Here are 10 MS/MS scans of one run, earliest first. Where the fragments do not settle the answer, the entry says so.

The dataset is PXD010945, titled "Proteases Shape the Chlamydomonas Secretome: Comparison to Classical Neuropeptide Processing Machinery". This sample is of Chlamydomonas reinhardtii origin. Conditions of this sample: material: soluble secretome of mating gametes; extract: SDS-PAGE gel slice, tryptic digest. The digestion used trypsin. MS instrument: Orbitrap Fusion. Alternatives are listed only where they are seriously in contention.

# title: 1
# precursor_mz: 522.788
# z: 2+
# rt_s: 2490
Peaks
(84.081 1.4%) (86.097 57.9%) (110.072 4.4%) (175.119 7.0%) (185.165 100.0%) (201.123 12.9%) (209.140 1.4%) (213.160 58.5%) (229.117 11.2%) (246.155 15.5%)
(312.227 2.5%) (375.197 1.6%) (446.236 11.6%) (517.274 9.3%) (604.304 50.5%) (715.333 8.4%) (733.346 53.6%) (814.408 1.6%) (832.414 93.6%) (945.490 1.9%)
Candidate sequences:
  VIVESAAEAR [very likely, 90%]
Share of listed intensity explained: 99%
Measured neutral mass: 1043.561 Da
Peak assignments: 86.097 Imm-L/I, 175.119 y1, 185.165 a2, 201.123 internal-VE-28, 213.160 b2, 229.117 internal-VE, 246.155 y2, 312.227 b3, 375.197 y3, 446.236 y4, 517.274 y5, 604.304 y6, 715.333 y7-18, 733.346 y7, 814.408 y8-18, 832.414 y8, 945.490 y9

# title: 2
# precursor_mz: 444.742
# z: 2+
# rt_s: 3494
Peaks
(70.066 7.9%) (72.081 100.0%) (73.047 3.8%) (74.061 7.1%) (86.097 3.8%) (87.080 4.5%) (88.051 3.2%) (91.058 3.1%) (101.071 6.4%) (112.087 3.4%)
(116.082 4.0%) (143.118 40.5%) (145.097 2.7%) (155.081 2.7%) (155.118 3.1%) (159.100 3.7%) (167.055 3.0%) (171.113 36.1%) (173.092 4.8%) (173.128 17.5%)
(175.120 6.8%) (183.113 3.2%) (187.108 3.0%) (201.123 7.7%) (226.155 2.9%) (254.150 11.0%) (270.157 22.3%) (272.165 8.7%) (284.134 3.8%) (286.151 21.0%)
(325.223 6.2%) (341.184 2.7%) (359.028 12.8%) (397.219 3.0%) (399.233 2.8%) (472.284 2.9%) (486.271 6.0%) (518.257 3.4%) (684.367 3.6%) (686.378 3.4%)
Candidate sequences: none found
Measured neutral mass: 887.469 Da

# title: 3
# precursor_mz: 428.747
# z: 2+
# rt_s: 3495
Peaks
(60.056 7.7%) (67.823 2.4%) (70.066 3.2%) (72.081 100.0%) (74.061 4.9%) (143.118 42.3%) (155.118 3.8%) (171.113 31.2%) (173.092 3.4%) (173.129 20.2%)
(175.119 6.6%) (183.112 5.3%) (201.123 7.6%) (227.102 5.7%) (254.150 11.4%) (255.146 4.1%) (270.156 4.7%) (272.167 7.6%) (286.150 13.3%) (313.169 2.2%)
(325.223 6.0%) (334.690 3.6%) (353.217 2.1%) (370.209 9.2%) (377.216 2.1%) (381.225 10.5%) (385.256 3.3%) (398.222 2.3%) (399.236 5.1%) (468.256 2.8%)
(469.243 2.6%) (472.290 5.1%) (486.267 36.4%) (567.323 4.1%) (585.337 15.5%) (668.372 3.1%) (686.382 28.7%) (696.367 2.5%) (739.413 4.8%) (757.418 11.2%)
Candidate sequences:
  GLTPELAR [toss-up, 60%]
  something unlisted [toss-up, 40%]
Measured neutral mass: 855.479 Da
Peak assignments: 70.066 Imm-P, 74.061 Imm-T, 143.118 a2, 171.113 b2, 175.119 y1, 254.150 b3-18, 334.690 y6-18^2, 567.323 y5-18, 585.337 y5, 668.372 y6-18, 686.382 y6

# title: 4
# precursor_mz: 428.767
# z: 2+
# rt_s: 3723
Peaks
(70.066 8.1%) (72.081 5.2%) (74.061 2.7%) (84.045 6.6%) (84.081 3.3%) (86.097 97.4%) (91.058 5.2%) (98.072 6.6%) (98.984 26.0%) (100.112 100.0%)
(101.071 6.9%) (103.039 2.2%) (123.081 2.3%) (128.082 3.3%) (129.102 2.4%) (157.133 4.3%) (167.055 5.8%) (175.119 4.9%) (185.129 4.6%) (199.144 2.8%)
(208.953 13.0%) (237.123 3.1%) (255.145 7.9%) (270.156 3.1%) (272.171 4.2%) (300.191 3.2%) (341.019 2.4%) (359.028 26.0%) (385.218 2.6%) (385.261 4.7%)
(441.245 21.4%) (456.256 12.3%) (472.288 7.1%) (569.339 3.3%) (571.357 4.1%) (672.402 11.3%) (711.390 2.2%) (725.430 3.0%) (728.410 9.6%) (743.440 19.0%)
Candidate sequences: not identified
Measured neutral mass: 855.519 Da

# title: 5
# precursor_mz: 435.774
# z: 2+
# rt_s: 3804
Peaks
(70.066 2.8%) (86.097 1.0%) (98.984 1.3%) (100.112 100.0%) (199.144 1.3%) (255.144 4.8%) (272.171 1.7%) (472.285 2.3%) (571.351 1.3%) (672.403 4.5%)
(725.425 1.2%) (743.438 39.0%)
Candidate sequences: no peptide assigned
Measured neutral mass: 869.533 Da

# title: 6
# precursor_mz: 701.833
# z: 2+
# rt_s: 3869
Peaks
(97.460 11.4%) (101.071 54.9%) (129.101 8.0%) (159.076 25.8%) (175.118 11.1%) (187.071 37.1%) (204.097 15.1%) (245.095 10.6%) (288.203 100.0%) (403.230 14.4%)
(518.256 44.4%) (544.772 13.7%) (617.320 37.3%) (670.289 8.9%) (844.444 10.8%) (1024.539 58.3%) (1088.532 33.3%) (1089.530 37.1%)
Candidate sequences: none found
Measured neutral mass: 1401.651 Da

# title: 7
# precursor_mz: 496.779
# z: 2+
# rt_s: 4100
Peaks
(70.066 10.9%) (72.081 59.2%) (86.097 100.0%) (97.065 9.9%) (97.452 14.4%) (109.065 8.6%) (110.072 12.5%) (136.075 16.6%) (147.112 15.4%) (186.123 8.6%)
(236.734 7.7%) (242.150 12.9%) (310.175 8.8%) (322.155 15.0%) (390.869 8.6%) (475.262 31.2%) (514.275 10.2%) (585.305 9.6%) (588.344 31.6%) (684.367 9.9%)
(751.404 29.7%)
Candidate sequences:
  GALYLSNVR [likely, 70%]
  something unlisted [long shot, 30%]
Measured neutral mass: 991.543 Da
Peak assignments: 72.081 Imm-V, 86.097 Imm-L/I, 136.075 Imm-Y, 242.150 b3, 475.262 y4, 588.344 y5, 751.404 y6

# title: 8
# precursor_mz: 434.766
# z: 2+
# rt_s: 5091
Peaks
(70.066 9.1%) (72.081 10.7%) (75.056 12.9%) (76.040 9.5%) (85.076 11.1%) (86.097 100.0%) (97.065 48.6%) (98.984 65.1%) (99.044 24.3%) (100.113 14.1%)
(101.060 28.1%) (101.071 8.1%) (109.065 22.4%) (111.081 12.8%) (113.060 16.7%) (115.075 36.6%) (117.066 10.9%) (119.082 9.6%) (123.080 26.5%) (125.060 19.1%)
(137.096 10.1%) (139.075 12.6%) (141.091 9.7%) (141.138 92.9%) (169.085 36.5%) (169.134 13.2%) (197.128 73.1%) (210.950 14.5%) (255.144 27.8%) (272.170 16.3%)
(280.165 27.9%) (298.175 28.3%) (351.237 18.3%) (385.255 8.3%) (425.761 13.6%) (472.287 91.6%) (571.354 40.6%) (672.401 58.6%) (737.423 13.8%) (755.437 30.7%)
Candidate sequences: unidentified
Measured neutral mass: 867.517 Da

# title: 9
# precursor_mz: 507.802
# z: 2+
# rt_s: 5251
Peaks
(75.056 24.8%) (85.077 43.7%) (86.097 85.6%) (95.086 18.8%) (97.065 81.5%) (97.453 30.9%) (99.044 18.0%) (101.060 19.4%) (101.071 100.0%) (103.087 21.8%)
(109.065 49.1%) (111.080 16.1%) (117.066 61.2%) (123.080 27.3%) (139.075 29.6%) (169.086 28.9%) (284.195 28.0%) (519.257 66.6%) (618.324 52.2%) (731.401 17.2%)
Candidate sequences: not identified
Measured neutral mass: 1013.589 Da

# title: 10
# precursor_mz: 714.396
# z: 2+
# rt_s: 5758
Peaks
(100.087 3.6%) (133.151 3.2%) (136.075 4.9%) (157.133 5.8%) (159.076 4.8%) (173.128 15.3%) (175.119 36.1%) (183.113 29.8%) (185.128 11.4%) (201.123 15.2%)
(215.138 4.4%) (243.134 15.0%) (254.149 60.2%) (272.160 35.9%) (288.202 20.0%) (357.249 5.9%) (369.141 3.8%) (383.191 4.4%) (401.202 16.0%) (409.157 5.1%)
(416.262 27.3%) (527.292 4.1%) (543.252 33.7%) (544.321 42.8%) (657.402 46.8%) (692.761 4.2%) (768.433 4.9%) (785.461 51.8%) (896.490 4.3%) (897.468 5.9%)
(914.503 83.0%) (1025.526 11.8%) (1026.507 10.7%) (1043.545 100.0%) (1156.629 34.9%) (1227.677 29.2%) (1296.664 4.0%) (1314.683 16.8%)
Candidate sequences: none found
Measured neutral mass: 1426.777 Da